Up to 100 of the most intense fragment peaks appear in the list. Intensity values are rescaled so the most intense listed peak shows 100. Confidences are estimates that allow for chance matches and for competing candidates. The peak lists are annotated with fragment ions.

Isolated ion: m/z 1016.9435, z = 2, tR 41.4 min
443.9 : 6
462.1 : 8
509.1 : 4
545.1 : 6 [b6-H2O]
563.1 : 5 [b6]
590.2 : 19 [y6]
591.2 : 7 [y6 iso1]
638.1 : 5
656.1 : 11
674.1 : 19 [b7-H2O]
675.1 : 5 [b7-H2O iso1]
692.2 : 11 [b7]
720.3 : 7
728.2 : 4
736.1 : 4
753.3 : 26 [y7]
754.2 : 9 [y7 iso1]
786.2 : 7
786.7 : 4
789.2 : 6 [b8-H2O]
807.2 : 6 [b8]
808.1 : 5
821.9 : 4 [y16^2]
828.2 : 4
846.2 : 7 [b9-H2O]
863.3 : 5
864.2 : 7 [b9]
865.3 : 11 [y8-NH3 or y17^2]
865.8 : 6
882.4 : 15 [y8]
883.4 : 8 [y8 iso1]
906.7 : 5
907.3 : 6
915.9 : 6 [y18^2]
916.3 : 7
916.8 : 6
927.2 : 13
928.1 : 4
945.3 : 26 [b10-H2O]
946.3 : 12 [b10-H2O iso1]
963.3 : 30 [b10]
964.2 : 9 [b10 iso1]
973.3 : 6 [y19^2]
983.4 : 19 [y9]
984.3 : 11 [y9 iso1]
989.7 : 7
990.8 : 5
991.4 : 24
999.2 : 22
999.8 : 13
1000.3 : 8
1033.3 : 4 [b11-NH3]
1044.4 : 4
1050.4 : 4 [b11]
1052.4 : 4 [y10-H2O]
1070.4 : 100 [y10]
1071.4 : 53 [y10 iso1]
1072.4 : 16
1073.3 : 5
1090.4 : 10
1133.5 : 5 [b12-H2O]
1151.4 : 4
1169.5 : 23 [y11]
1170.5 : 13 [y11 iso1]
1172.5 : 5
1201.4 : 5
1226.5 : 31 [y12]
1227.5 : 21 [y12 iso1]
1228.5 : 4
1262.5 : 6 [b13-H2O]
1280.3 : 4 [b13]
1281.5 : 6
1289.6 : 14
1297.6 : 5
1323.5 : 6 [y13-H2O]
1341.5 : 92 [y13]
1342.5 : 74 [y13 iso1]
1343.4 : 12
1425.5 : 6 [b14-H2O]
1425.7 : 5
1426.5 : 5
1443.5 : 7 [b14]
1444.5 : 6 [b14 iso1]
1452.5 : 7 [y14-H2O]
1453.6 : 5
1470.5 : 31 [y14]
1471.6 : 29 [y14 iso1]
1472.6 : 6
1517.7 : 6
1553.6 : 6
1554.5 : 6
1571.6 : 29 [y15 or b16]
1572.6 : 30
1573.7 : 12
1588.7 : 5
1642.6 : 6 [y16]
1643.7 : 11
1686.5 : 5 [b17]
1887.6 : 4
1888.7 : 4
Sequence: SDTSATEN[Deamidated]GVSTEYGADSIK
ID confidence: 95%
Other contenders: n/a
PTMs: deamidation on N8
Chemical formula: C82H129N21O39
Calculated monoisotopic mass: 2031.8757 Da
Matched intensity: 68%

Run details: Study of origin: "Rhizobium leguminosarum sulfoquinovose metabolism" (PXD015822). Taxonomy: Rhizobium cf. leguminosarum. The sample: material: whole cell lysate; treatment: sulfoquinovose. Digestion protease: trypsin. The spectra come from LTQ Orbitrap Elite, and fragmentation was by CID. Fragment tolerance: 0.5 m/z.